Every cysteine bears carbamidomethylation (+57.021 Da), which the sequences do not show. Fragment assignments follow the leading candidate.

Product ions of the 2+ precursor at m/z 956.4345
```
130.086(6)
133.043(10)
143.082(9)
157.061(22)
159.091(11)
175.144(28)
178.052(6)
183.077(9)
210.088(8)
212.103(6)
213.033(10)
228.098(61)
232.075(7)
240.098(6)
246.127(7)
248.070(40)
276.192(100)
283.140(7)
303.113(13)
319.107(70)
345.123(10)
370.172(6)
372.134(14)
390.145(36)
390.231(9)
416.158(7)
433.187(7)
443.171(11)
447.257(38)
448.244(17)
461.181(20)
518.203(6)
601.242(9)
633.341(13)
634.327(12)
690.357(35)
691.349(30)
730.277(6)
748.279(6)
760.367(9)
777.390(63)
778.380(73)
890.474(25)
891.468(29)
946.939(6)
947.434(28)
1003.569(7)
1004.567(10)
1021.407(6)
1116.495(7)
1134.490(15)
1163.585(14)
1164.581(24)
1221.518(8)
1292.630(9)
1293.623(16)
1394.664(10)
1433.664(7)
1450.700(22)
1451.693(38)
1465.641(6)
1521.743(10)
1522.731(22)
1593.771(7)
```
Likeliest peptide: unidentified
Precursor neutral mass: 1910.854 Da

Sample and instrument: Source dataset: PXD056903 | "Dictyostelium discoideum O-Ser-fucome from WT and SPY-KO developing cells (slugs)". Source organism: Dictyostelium discoideum. The sample: strain: AX3; genotype: wild type; treatment: immunoprecipitation with anti-O-Ser-fucose antibody; extract: anti-FOS immunoprecipitate. The enzyme used for digestion was trypsin. Run on Q Exactive Plus, fragmented with HCD.